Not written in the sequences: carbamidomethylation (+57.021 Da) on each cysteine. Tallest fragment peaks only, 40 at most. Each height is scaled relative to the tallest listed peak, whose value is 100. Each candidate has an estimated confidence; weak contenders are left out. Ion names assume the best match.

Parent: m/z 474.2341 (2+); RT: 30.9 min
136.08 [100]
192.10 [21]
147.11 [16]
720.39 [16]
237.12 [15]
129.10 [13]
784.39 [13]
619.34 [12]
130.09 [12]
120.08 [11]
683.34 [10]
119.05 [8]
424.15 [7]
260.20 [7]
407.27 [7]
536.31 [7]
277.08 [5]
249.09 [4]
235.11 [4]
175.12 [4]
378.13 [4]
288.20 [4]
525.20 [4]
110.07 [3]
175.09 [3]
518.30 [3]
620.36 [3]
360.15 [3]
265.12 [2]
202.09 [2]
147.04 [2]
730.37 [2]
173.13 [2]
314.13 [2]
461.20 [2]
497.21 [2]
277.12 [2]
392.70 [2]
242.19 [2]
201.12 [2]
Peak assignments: 136.08 = immonium Y | 147.11 = y1 | 720.39 = y6-CH4SO | 237.12 = a2 | 129.10 = y1-H2O | 784.39 = y6 | 619.34 = y5-CH4SO | 130.09 = y1-NH3 | 120.08 = immonium F | 683.34 = y5 | 424.15 = int(M(ox)EF) | 260.20 = y2 | 407.27 = y3 | 536.31 = y4 | 277.08 = int(M(ox)E) | 249.09 = int(TM(ox)) | 378.13 = int(TM(ox)E) | 525.20 = int(TM(ox)EF) | 518.30 = y4-H2O | 265.12 = b2 | 277.12 = int(EF) | 392.70 = y6++ | 242.19 = y2-H2O
ID: YTM(ox)EFLK (secure, 99%)
Mods: oxidation on M3
Elemental formula: C44H66N8O13S
Monoisotopic mass: 946.4470 Da
Matched intensity: 80%
Cleavages seen: 6 of 6
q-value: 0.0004
Observed mass: 946.454 Da
Residues whose order the peaks leave open: none

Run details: Protease for the digest: trypsin. Mass spectrometer: Q Exactive. Fragmentation method: HCD.